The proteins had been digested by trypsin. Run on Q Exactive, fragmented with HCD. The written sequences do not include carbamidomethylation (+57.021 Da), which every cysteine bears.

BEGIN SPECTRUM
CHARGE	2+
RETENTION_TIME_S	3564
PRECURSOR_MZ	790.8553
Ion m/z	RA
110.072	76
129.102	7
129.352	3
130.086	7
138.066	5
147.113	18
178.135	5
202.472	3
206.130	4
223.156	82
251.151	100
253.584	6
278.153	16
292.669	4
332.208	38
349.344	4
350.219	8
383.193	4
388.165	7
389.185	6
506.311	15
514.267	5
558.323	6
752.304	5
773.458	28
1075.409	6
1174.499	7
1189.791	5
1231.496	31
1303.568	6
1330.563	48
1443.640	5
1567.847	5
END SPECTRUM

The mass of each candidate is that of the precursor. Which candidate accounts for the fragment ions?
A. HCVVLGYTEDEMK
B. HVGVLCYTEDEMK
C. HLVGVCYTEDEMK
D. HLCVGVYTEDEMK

C fits best.

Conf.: very high, 99%
Fragment ions:
- b2, 251.15
- a2, 223.16
- immonium H, 110.07
- y11, 1330.56
- b3-H2O, 332.21
- y10, 1231.50
- y1, 147.11
- y2, 278.15
- b5, 506.31
- b3, 350.22
- y1-NH3, 130.09
- y1-H2O, 129.10
- b11, 1303.57
- y8, 1075.41
- y3-H2O, 389.19
- y12, 1443.64
- y6, 752.30